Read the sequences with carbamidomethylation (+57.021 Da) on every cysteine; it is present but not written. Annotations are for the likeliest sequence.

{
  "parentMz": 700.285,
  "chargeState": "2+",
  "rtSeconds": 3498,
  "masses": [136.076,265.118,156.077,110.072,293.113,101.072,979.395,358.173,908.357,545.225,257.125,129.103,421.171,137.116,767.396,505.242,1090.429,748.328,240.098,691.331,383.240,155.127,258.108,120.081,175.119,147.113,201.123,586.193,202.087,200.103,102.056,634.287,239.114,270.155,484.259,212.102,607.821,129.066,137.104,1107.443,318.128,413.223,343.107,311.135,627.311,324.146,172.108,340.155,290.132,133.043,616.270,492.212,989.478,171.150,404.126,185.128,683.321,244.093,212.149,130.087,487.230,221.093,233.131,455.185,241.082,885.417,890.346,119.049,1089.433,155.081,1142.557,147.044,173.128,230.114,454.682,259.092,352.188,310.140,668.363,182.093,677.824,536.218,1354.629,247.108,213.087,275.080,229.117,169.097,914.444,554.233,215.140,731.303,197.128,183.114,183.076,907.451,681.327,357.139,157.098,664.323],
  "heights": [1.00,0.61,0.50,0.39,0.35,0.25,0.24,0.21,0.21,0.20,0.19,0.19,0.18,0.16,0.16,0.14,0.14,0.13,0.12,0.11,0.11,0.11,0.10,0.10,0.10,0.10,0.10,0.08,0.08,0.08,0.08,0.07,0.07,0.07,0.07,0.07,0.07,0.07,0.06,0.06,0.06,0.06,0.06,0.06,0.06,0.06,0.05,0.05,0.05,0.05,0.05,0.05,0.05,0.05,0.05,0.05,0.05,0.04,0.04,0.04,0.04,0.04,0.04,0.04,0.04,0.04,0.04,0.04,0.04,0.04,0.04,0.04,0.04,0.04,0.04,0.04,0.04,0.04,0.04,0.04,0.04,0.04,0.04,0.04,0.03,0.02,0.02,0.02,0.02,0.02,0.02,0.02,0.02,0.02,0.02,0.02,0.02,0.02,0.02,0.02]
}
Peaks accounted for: Imm-Q 101.072, Imm-E 102.056, Imm-H 110.072, Imm-F 120.081, Imm-C(cam) 133.043, Imm-Y 136.076, y1 156.077, int(QA-28) 172.108, int(QA) 200.103, int(EQ-28) 230.114, y2-18 239.114, int(EQ-18) 240.098, int(NE) 244.093, y2 257.125, int(EQ) 258.108, a2 265.118, int(CN) 275.080, b2 293.113, y3 358.173, int(CNE) 404.126, b3 421.171, y7(2+) 454.682, y7(2+) M+1 455.185, y4-18 487.230, b4 492.212, y4 505.242, y9-18(2+) 545.225, y9(2+) 554.233, y5-18 616.270, y5 634.287, y6-17 731.303, y6 748.328, y7-18 890.346, y7 908.357, y8 979.395, y9-18 1089.433, y9-17 1090.429, y9 1107.443
Proposed peptide: YEQACNEFTTH
P(correct): 0.99
Competing matches: none
Matched intensity: 64%
Backbone bonds with an ion: 9 of 10
Precursor neutral mass: 1398.555 Da
Order taken from the database: Y1-E2

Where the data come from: Source organism: Homo sapiens. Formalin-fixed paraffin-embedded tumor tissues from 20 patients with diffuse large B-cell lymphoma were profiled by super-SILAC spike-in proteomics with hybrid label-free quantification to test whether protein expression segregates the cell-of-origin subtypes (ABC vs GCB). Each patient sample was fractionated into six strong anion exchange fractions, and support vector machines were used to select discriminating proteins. Sample conditions: material: formalin-fixed paraffin-embedded tumor tissue; clinical group: diffuse large B-cell lymphoma; mixed: patient tumor and super-SILAC cell line standard; extract: tryptic peptides, strong anion exchange fractionation. Fragmentation = HCD.